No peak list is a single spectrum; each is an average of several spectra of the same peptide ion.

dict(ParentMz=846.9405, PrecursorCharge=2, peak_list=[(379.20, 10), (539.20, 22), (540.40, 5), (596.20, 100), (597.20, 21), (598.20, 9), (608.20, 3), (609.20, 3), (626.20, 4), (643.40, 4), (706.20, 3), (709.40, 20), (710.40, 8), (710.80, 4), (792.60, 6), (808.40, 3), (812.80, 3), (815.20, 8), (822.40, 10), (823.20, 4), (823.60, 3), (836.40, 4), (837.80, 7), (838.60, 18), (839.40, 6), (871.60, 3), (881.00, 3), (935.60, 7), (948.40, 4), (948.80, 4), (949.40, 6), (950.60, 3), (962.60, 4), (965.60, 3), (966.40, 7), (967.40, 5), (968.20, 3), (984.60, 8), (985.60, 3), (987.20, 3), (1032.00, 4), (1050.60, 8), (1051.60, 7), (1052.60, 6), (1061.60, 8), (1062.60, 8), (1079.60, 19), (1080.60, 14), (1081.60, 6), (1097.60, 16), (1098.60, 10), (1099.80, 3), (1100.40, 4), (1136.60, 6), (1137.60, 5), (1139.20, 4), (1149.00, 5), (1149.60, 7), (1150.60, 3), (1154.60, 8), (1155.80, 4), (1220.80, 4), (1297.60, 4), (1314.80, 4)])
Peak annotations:
y3	379.20
y4	539.20
y5	596.20
y6	709.40
y7	822.40
y8	935.60
y9	1050.60
y10	1149.60
b7	643.40
b10	984.60
b11	1097.60
b12	1154.60
b13	1314.80
b11-H2O	1079.60
b12-H2O	1136.60
b13-NH3	1297.60
y5 M+1	597.20
y6 M+1	710.40
b10 M+1	985.60
y9 M+1	1051.60
b11 M+1	1098.60
y10 M+1	1150.60
Candidates:
1. STVNAAVDLLLGC[+57.0215]FGR (0.99)
PTMs: carbamidomethylation on C13
Explained intensity: 59%
Bond coverage: 8 of 15

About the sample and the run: The origin of the sample is Danio rerio. Precursors were fragmented using CID. Low-resolution MS/MS; allow 0.5 m/z on fragment masses.